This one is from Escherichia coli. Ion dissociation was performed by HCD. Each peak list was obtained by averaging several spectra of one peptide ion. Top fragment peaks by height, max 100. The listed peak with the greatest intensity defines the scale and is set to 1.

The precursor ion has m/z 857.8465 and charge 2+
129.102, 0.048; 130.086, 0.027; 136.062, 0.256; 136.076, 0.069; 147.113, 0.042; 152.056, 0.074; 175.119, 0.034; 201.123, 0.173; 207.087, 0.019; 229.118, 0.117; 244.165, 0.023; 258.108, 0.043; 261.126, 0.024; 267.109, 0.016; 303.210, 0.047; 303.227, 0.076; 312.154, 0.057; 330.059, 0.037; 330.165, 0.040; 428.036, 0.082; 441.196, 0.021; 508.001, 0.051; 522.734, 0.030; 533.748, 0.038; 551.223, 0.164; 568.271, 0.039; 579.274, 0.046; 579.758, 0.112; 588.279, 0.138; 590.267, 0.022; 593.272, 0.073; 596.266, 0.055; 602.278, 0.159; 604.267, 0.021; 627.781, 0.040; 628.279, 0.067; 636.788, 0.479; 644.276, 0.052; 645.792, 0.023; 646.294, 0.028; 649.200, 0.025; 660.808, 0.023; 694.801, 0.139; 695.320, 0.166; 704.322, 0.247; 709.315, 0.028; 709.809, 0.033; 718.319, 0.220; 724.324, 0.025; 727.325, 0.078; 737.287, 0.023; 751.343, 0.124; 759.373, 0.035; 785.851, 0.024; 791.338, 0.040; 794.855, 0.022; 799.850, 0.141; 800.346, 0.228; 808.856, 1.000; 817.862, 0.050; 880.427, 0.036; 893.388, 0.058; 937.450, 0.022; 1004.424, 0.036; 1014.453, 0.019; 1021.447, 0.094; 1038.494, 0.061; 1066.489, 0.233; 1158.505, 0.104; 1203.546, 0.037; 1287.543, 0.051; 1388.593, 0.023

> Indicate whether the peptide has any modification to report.
Yes, the peptide bears phosphorylation on S11.

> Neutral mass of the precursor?
Applying (m/z − 1.00728) × 2 yields 1713.678 Da.

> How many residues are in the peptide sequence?
13 residues.

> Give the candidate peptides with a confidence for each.
1) DLTEHQRGEHS[Phospho]YY (confidence 0.99)

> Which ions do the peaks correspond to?
imm(Y) = 136.076, a2 = 201.123, b2 = 229.118, int EH = 267.109, b3-H2O = 312.154, b3 = 330.165, b4-H2O = 441.196, b9++ = 533.748, y4-H3PO4 = 551.223, a5 = 568.271, y9-H3PO4++ = 579.758, b10-H2O++ = 593.272, b5 = 596.266, b10++ = 602.278, b11-H3PO4++ = 636.788, y10-H3PO4++ = 644.276, y4 = 649.200, y11-H3PO4++ = 694.801, b12-H3PO4++ = 718.319, b6 = 724.324, y6-H3PO4 = 737.287, y12-H3PO4++ = 751.343, prec-H3PO4++ = 808.856, b7 = 880.427, y7-H3PO4 = 893.388, b8 = 937.450, y8-H3PO4 = 1021.447, a9 = 1038.494, b9 = 1066.489, y9-H3PO4 = 1158.505, b10 = 1203.546, y10-H3PO4 = 1287.543, y11-H3PO4 = 1388.593

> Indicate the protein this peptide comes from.
Fe/S biogenesis protein NfuA (nfuA, P63020), residues 179 to 191.

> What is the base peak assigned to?
The peak at m/z 808.856 is prec-H3PO4++: the whole peptide after loss of phosphoric acid.

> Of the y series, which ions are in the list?
y4.

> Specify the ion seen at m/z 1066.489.
The annotation at m/z 1066.489 is b9, which stands for the first 9 residues (DLTEHQRGE), charge 1+.